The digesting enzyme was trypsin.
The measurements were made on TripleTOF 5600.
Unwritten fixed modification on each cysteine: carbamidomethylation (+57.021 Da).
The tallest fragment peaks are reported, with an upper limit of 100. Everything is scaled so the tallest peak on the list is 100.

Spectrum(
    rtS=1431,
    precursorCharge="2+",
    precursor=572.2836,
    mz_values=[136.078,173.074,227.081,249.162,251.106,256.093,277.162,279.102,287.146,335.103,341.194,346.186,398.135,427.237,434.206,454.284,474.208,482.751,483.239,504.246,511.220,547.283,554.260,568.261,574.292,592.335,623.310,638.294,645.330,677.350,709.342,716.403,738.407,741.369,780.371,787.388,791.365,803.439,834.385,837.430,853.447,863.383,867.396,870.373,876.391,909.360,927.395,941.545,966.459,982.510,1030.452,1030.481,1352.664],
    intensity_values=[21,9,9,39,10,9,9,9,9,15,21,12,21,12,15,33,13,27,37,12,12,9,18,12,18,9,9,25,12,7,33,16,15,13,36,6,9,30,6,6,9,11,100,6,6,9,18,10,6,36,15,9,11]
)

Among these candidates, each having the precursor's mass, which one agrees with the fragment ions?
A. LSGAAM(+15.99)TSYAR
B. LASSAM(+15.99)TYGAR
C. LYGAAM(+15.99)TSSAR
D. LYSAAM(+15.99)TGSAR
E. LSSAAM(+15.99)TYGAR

LYSAAM(+15.99)TGSAR (D). Ion matches (b and y): 1 for A, 1 for B, 3 for C, 6 for D and 1 for E.

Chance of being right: 99%
What each peak is: 136.078 (Imm-Y), 249.162 (a2), 434.206 (y9^2+), 638.294 (y6), 645.330 (y7-CH4SO), 709.342 (y7), 780.371 (y8), 867.396 (y9), 1030.452 (y10)